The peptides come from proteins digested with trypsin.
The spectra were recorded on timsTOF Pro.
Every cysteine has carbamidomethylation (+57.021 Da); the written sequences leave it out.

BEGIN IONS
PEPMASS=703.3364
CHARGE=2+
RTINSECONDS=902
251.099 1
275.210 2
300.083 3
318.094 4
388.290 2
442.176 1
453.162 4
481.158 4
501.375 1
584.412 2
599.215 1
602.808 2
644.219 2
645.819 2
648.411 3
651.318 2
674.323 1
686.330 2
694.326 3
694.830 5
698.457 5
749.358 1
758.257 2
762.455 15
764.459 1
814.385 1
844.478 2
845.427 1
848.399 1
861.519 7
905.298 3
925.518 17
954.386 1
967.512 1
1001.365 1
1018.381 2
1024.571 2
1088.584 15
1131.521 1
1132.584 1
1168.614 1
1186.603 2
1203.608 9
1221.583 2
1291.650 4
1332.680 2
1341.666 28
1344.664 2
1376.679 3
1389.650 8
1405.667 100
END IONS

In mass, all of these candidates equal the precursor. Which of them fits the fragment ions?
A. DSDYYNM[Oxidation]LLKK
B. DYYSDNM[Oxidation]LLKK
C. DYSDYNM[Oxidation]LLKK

DSDYYNM[Oxidation]LLKK, candidate A.

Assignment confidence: confident
Marked peaks: 275.210 (y_2); 388.290 (y_3); 501.375 (y_4); 648.411 (y_5); 762.455 (y_6); 925.518 (y_7); 1088.584 (y_8); 1203.608 (y_9); 645.819 (y_10++); 318.094 (b_3); 481.158 (b_4); 644.219 (b_5); 758.257 (b_6); 905.298 (b_7); 1018.381 (b_8); 584.412 (y_5-CH4SO); 698.457 (y_6-CH4SO); 861.519 (y_7-CH4SO); 300.083 (b_3-H2O); 954.386 (b_8-CH4SO); 1001.365 (b_8-NH3); 453.162 (a_4); 694.326 (precursor-H2O++); 694.830 (precursor-NH3++); 1405.667 (precursor)